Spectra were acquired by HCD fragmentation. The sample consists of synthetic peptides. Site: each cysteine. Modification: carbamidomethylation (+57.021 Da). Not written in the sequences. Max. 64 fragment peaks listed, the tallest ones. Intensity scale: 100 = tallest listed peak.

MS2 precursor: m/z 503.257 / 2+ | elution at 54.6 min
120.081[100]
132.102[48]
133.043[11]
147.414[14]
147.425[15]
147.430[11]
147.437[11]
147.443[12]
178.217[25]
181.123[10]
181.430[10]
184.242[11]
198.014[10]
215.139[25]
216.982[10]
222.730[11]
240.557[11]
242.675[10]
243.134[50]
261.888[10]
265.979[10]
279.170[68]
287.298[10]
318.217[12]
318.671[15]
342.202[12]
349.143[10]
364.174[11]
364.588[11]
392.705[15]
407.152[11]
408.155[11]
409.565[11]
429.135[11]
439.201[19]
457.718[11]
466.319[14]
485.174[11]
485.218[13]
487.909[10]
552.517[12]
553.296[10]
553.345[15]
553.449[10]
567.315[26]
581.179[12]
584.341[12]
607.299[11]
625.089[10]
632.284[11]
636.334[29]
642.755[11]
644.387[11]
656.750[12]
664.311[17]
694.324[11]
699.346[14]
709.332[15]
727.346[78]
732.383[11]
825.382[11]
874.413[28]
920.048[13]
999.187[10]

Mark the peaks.
132.10 (y1 +L) | 279.17 (y2 +F) | 439.20 (y3 +C) | 664.31 (y6 +GPA) | 243.13 (b2 +LE) | 342.20 (b3 +V) | 567.32 (b6 +GPA) | 727.35 (b7 +C) | 874.41 (b8 +F) | 709.33 (b7-18) | 215.14 (a2) | 699.35 (a7) | 120.08 (immonium F) | 133.04 (immonium C(cam))

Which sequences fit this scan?
#1 LEVGPACFL (99%)

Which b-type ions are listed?
b2, b3, b6, b7 and b8.